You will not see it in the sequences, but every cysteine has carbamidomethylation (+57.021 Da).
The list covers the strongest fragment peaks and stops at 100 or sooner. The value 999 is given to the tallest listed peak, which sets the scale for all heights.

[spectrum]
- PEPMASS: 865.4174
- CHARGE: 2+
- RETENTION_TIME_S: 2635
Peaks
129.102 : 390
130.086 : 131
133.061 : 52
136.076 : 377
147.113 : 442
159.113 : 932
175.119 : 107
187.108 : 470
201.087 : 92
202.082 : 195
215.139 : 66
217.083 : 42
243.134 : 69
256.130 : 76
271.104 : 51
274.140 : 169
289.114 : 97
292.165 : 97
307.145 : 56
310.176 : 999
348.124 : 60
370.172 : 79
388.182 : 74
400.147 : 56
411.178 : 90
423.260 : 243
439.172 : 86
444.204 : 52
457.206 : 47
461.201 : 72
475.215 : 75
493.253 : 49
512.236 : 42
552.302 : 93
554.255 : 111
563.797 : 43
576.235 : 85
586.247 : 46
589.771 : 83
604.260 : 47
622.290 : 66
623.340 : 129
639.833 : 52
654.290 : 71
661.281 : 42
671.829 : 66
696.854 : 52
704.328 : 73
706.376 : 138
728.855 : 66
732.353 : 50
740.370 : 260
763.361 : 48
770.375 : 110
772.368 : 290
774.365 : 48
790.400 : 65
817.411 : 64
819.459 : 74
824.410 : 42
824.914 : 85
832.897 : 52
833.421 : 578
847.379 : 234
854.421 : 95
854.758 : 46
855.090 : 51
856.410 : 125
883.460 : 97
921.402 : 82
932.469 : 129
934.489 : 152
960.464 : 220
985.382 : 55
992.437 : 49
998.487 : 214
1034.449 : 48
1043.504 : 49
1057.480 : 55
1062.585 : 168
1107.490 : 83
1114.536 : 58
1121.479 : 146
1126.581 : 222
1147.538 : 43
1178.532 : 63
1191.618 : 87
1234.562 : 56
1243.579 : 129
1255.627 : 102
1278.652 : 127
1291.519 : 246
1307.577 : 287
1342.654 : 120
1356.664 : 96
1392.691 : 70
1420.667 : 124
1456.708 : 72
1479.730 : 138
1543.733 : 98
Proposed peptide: SVSNSEKDIM(ox)AEIYK
Est. probability: 99%
Calculated mass: 1728.8240 Da; Error: -2.2 ppm; Intensity explained: 82%; Cleavages seen: 13 of 14; Source protein: Cathepsin B (CTSB, P07858); Residues: 231-245; Observed mass: 1728.820 Da
Labelled peaks:
y1-H2O 129.102
y1-NH3 130.086
Imm-Y 136.076
y1 147.113
a2 159.113
b2 187.108
internal-AE 201.087
internal-SN 202.082
internal-EI-CO 215.139
internal-SE 217.083
internal-EI 243.134
b3-H2O 256.130
internal-SNS-H2O 271.104
b3 274.140
internal-SNS 289.114
y2-H2O 292.165
y2 310.176
internal-M(ox)AE 348.124
b4-H2O 370.172
b4 388.182
y3 423.260
b5-H2O 457.206
b5 475.215
y4 552.302
b10²⁺ 554.255
y9²⁺ 563.797
b6-H2O 586.247
b11²⁺ 589.771
b6 604.260
y5 623.340
y11-CH4SO²⁺ 639.833
b12²⁺ 654.290
y11²⁺ 671.829
y12-CH4SO²⁺ 696.854
y6-CH4SO 706.376
y12²⁺ 728.855
b7 732.353
y13-CH4SO²⁺ 740.370
y13-H2O²⁺ 763.361
y6 770.375
y13²⁺ 772.368
y7-CH4SO 819.459
precursor-CH4SO²⁺ 833.421
b8 847.379
precursor-H2O²⁺ 856.410
y7 883.460
a9 932.469
y8-CH4SO 934.489
b9 960.464
y8 998.487
b10-CH4SO 1043.504
y9-CH4SO 1062.585
b10 1107.490
b11-CH4SO 1114.536
y9 1126.581
b11 1178.532
y10-CH4SO 1191.618
b12-CH4SO 1243.579
y10 1255.627
y11-CH4SO 1278.652
b12 1307.577
y11 1342.654
b13-CH4SO 1356.664
b13 1420.667
y12 1456.708
y13-CH4SO 1479.730
y13 1543.733

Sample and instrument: Sample source (organism): Homo sapiens. Conditions of this sample: clinical group: histologically normal; time: fetal; material: gut; extract: basic reversed-phase peptide fractionation; method: basic reversed-phase fractionation, LTQ Orbitrap Elite; fraction: 03. Peptide fragmentation: HCD.